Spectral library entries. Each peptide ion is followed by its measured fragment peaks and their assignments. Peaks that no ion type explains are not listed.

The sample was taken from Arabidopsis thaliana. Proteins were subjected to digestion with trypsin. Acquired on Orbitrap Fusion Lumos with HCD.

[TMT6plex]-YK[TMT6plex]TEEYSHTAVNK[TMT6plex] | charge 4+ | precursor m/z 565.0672
1. 110.071 / 58 imm(H)
2. 136.076 / 7 imm(Y)
3. 230.171 / 53 cleaved tag
4. 376.276 / 40 y1
5. 440.766 / 9 y6-H2O^2
6. 473.292 / 5 y2-NH3
7. 490.320 / 63 y2
8. 490.795 / 10 b4^2
9. 499.599 / 16 b8^3
10. 533.281 / 34 b9^3
11. 555.316 / 35 b5^2
12. 556.961 / 11 b10^3
13. 560.565 / 41 p-H2O^4
14. 560.816 / 53 p-NH3^4
15. 589.388 / 56 y3
16. 636.848 / 38 b6^2
17. 660.425 / 47 y4
18. 671.359 / 30 b7-H2O^2
19. 680.365 / 100 b7^2
20. 748.892 / 7 b8^2
21. 749.393 / 8 b8^2 iso1
22. 761.472 / 23 y5
Estimated confidence: 0.99

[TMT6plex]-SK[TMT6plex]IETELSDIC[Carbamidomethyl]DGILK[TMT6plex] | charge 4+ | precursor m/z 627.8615
1. 133.043 / 5 imm(C(cam))
2. 201.123 / 1 internal LS
3. 229.118 / 1 internal DI
4. 230.170 / 5 cleaved tag
5. 245.184 / 1 y2^2
6. 276.065 / 4 internal C[Carbamidomethyl]D
7. 333.087 / 6 internal C[Carbamidomethyl]DG
8. 376.276 / 31 y1
9. 458.798 / 3 b4^2
10. 489.361 / 59 y2
11. 509.322 / 3 b5^2
12. 515.304 / 2 y7-H2O^2
13. 573.843 / 20 b6^2
14. 600.393 / 2 internal K[TMT6plex]IE
15. 602.445 / 4 y3
16. 630.385 / 13 b7^2
17. 659.467 / 9 y4
18. 664.899 / 3 b8-H2O^2
19. 673.901 / 7 b8^2
20. 722.410 / 7 b9-H2O^2
21. 731.415 / 100 b9^2
22. 774.491 / 9 y5
23. 778.954 / 1 b10-H2O^2
24. 787.957 / 19 b10^2
25. 867.973 / 3 b11^2
26. 925.485 / 11 b12^2
27. 934.526 / 3 y6
28. 944.996 / 1 b13-H2O^2
29. 953.997 / 18 b13^2
30. 1146.674 / 2 b6
31. 1461.813 / 2 b9
Estimated confidence: 0.99

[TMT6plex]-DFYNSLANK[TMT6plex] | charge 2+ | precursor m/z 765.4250
1. 120.081 / 6 imm(F)
2. 136.076 / 18 imm(Y)
3. 230.170 / 100 cleaved tag
4. 345.198 / 23 b1
5. 376.277 / 50 y1
6. 464.271 / 8 a2
7. 490.320 / 32 y2
8. 492.267 / 19 b2
9. 561.357 / 18 y3
10. 627.336 / 6 a3
11. 655.330 / 12 b3
12. 674.441 / 10 y4
13. 756.419 / 17 p-H2O^2
14. 756.914 / 22 p-NH3^2
15. 761.472 / 11 y5
16. 769.373 / 19 b4
17. 828.414 / 7 a5
18. 856.405 / 20 b5
19. 875.517 / 16 y6
20. 941.494 / 6 a6
21. 969.490 / 15 b6
22. 1038.581 / 9 y7
23. 1040.529 / 19 b7
24. 1154.572 / 8 b8
25. 1185.649 / 11 y8
Estimated confidence: 0.99

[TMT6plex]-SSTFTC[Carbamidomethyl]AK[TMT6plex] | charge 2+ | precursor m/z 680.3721
1. 230.170 / 100 cleaved tag
2. 289.207 / 11 a1
3. 317.202 / 24 b1
4. 376.240 / 4 a2
5. 376.276 / 32 y1
6. 404.234 / 10 b2
7. 447.312 / 18 y2
8. 477.285 / 6 a3
9. 487.271 / 4 b3-H2O
10. 505.283 / 13 b3
11. 607.344 / 14 y3
12. 624.355 / 8 a4
13. 652.351 / 15 b4
14. 671.361 / 11 p-H2O^2
15. 708.391 / 18 y4
16. 753.398 / 10 b5
17. 855.458 / 14 y5
18. 885.430 / 7 a6
19. 913.425 / 14 b6
20. 956.503 / 10 y6
21. 984.461 / 12 b7
22. 1043.537 / 12 y7
Estimated confidence: 0.99

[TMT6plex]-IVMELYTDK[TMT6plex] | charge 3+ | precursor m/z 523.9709
1. 136.076 / 60 imm(Y)
2. 189.087 / 1 internal TD-CO
3. 217.082 / 1 internal TD
4. 230.170 / 12 cleaved tag
5. 237.124 / 4 internal YT-CO
6. 261.090 / 1 internal ME
7. 265.119 / 3 internal YT
8. 296.679 / 2 y3^2
9. 315.260 / 4 a1
10. 343.255 / 10 b1
11. 369.206 / 6 y4-H2O^2
12. 376.276 / 39 y1
13. 414.328 / 2 a2
14. 425.748 / 1 y5-H2O^2
15. 442.323 / 23 b2
16. 473.292 / 1 y2-H2O
17. 491.303 / 41 y2
18. 517.967 / 1 p-H2O^3
19. 545.369 / 2 a3
20. 573.364 / 27 b3
21. 592.351 / 59 y3
22. 674.412 / 11 a4
23. 702.406 / 100 b4
24. 737.404 / 12 y4-H2O
25. 755.414 / 18 y4
26. 787.495 / 6 a5
27. 815.490 / 48 b5
28. 850.489 / 2 y5-H2O
29. 868.498 / 2 y5
30. 978.552 / 4 b6
Estimated confidence: 0.99